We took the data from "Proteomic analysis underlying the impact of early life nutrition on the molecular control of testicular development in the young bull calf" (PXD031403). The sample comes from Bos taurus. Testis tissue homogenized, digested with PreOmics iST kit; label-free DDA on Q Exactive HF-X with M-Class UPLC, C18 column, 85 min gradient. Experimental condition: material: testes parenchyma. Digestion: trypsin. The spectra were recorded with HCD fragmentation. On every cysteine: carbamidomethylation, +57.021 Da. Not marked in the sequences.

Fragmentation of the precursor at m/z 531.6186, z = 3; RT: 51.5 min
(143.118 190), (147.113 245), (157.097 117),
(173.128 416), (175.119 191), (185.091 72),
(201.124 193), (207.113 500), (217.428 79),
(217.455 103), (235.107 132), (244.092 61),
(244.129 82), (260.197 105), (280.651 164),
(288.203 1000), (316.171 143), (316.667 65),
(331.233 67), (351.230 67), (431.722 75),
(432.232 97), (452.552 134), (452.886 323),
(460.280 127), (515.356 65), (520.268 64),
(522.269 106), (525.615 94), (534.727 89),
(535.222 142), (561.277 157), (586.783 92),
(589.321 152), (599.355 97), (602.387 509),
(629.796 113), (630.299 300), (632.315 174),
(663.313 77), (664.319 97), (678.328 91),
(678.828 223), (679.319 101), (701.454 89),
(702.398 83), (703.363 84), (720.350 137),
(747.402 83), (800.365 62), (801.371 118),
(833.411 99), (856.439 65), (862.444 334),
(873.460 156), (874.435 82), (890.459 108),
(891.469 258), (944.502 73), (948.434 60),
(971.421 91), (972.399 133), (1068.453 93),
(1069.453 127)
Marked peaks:
- 147.113: y_1
- 260.197: y_2
- 280.651: b_5-H2O^2
- 316.171: b_6-H2O^2
- 316.667: b_6-NH3^2
- 331.233: y_3
- 432.232: b_4-H2O
- 460.280: y_4
- 525.615: precursor-H2O^3
- 561.277: b_5-NH3
- 589.321: y_5
- 632.315: b_6-NH3
- 702.398: y_6
- 703.363: b_7-NH3
- 856.439: y_8-NH3
- 873.460: y_8
- 944.502: y_9
Sequence: QALHQAAGNLEEALK (very strong)
Mods: none
Share of listed intensity explained: 21%
Protein: NEDD8 ultimate buster 1 (NUB1, Q8MJ87)
Precursor neutral mass: 1591.834 Da